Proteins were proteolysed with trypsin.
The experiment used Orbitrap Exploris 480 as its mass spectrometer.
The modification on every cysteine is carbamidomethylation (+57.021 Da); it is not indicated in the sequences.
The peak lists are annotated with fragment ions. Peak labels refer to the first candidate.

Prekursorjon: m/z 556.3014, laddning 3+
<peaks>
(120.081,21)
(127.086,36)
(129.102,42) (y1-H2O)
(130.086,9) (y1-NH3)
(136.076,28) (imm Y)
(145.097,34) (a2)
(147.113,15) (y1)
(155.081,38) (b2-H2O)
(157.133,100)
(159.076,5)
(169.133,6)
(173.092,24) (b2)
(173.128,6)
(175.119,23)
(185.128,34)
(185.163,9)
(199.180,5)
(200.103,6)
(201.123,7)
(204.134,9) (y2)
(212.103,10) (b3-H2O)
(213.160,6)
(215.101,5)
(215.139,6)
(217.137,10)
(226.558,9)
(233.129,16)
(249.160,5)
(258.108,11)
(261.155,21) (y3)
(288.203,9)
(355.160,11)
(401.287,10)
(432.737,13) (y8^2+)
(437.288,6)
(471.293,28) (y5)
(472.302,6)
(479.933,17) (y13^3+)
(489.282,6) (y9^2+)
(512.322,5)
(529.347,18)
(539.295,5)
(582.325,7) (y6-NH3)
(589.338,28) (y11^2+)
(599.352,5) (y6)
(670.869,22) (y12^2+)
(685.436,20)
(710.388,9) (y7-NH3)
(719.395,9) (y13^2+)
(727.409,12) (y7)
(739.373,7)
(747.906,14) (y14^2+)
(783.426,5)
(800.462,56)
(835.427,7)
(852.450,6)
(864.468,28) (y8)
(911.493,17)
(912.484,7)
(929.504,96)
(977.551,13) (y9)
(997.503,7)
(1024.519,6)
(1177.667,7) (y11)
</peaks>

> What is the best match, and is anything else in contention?
ATGPYSLIHQQPLGGK
Probability: 0.99